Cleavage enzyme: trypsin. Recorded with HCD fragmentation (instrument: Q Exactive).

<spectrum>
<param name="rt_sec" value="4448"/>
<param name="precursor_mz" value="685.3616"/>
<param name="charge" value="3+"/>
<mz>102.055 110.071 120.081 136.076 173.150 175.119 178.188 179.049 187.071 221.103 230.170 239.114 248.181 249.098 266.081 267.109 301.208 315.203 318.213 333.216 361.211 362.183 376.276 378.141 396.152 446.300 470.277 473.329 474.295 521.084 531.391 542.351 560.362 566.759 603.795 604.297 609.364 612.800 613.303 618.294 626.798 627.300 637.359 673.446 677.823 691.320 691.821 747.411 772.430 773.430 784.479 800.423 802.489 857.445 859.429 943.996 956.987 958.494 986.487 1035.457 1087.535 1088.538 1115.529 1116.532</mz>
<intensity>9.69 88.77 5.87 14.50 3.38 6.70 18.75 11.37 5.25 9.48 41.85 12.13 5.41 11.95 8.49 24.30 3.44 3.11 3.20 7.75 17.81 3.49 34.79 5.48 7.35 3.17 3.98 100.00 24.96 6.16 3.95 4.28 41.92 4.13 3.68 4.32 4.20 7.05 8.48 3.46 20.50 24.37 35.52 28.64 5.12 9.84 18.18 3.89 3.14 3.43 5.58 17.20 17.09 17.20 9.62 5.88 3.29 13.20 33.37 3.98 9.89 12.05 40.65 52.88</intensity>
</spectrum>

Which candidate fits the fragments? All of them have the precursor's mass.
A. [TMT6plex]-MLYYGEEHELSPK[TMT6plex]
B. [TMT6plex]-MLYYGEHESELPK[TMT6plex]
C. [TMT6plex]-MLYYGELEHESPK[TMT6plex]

Answer: A

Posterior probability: 0.99
Assignments: 102.055 imm(E), 110.071 imm(H), 136.076 imm(Y), 187.071 internal GE, 230.170 tag ion, 239.114 internal EH-CO, 249.098 internal EH-H2O, 267.109 internal EH, 333.216 a1, 361.211 b1, 376.276 y1, 378.141 internal EEH-H2O, 396.152 internal EEH, 446.300 a2, 470.277 y6^2+, 473.329 y2, 474.295 b2, 542.351 y3-H2O, 560.362 y3, 609.364 a3, 626.798 b8^2+, 627.300 b8^2+ isotope, 637.359 b3, 673.446 y4, 691.320 b9^2+, 772.430 a4, 784.479 y5-H2O, 800.423 b4, 802.489 y5, 857.445 b5, 958.494 a6, 986.487 b6, 1087.535 a7, 1088.538 a7 isotope, 1115.529 b7, 1116.532 b7 isotope